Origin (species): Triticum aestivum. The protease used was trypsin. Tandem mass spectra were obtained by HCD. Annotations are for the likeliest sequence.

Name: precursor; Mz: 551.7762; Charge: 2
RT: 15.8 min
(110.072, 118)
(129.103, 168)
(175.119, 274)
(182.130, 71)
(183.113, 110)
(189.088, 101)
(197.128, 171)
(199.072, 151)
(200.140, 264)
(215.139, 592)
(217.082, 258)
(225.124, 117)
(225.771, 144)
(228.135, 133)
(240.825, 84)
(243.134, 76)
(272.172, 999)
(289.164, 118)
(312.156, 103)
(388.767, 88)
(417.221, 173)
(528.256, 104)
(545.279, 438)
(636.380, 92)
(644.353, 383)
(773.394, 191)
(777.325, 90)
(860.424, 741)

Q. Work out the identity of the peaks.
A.
175.119 → y1 +R
289.164 → y2 +N
417.221 → y3 +Q
545.279 → y4 +Q
644.353 → y5 +V
773.394 → y6 +E
860.424 → y7 +S
243.134 → b2 +EL
528.256 → y4-17
225.124 → b2-18
312.156 → b3-18
215.139 → a2
189.088 → int SE-28
199.072 → int SE-18
200.140 → int VQ-28
217.082 → int SE
228.135 → int VQ

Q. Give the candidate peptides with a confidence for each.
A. ELSEVQQNR 0.99

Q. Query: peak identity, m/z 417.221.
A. Peak at m/z 417.221, assigned y3: the last 3 residues (QNR), charge 1+.

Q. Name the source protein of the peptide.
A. Pyrophosphate--fructose 6-phosphate 1-phosphotransferase subunit alpha (LOC123145278, A0A3B6QJC3), residues 10 to 18; the same sequence is also encoded elsewhere (other genes: 2).

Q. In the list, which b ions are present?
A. b2.